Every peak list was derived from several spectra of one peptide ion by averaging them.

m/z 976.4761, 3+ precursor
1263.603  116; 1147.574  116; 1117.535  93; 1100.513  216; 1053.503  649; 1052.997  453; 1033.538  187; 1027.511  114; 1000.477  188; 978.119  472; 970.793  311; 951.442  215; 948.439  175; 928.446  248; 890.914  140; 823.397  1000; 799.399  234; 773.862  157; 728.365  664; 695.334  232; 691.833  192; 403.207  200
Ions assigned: {"y3": 403.207, "b7": 695.334, "y6": 728.365, "b16(2+)": 773.862, "y7": 799.399, "b8": 823.397, "y17(2+)": 890.914, "y8": 928.446, "precursor-NH3(3+)": 970.793, "b20(2+)": 1000.477, "y9": 1027.511, "b10": 1033.538, "y20(2+)": 1052.997, "y20(2+) M+1": 1053.503, "b22(2+)": 1100.513, "b11": 1147.574}
Sequence: AHNTSALQPINGPMGGPQEVEAPLDPMR (90%)
Mods: none | Molecular formula: C124H199N37O41S2 | Monoisotopic mass: 2926.4066 Da | Matched intensity: 80% | Backbone bonds with an ion: 10 of 27 | Stretches of unproven order: A1-L7, P9-I10, G12-G16, P17-E19, P23-D25, P26-R28

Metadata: Sample source (organism): Zea mays. The fragments were produced by CID.